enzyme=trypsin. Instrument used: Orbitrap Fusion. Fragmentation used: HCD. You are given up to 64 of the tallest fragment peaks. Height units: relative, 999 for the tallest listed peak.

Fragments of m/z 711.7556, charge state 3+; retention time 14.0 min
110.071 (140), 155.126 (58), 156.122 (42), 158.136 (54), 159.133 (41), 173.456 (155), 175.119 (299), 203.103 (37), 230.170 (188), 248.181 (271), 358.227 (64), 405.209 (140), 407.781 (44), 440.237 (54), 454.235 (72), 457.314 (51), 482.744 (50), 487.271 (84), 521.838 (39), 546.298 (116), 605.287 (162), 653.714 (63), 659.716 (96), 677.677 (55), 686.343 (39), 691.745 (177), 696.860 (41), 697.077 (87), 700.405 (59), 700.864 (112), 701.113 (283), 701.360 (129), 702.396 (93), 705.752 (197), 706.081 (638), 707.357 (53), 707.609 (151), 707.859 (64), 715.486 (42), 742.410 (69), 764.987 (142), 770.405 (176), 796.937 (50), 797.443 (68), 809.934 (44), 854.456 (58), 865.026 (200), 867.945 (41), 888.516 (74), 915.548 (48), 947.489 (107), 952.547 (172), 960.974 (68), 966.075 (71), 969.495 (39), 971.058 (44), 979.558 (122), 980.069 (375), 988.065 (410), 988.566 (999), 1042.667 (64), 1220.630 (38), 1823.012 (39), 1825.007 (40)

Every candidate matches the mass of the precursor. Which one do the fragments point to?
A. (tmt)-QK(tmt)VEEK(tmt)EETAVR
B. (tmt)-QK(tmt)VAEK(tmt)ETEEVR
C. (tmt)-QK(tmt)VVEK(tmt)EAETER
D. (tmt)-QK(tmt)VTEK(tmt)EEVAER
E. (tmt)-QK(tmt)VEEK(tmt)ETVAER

(tmt)-QK(tmt)VVEK(tmt)EAETER (C). Count the b and y ions that match: 6 for A, 6 for B, 16 for C, 7 for D and 7 for E.

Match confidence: secure, 99%
Ion assignments:
706.081 precursor-NH3 3+
980.069 b11 2+
175.119 y1
865.026 b9 2+
705.752 precursor-H2O 3+
230.170 cleaved tag
605.287 y5
764.987 b7 2+
405.209 y3
546.298 y7 2+
888.516 y11 2+
1042.667 b5
358.227 b1
457.314 b4 2+
915.548 b10 2+
407.781 b3 2+
971.058 b11-H2O 2+
715.486 b2
521.838 b5 2+
1220.630 y8